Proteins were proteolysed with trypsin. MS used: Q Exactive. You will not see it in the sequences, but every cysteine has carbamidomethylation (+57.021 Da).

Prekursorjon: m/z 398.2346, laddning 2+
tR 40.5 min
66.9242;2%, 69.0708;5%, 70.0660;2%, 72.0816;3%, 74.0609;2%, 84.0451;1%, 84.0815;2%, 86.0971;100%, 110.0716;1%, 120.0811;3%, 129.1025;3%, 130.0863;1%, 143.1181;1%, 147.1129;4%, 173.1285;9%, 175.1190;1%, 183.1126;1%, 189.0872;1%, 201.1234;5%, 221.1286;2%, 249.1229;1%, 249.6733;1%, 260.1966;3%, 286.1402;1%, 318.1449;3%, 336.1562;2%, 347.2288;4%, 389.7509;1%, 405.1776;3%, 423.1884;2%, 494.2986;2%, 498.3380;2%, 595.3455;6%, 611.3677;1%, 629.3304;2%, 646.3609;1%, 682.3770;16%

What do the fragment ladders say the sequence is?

The precursor appears at m/z 398.2346 with charge 2+; its neutral mass is 794.455 Da.

y series from the C-terminal end, starting value H2O + H+ (19.018):
y1 147.1129: +128.0951 = K
y2 260.1966: +113.0837 = L/I
y3 347.2288: +87.0322 = S
y4 494.2986: +147.0698 = F
y5 595.3455: +101.0469 = T
y6 682.3770: +87.0315 = S
Mass difference, last y ion to MH+: 113.08 = L/I

The peptide comes out as ISTFSLK, calculated mass 794.454 Da. The mass differences alone cannot distinguish L from I.

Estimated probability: 0.99
Peaks accounted for:
- imm T, 74.0609
- imm K-NH3, 84.0815
- imm L/I, 86.0971
- imm F, 120.0811
- y1-H2O, 129.1025
- y1-NH3, 130.0863
- y1, 147.1129
- a2, 173.1285
- b2-H2O, 183.1126
- int. ST, 189.0872
- b2, 201.1234
- int. TF-CO, 221.1286
- int. TF, 249.1229
- y2, 260.1966
- int. STF-H2O, 318.1449
- int. STF, 336.1562
- y3, 347.2288
- int. STFS, 423.1884
- y4, 494.2986
- y5, 595.3455
- y6, 682.3770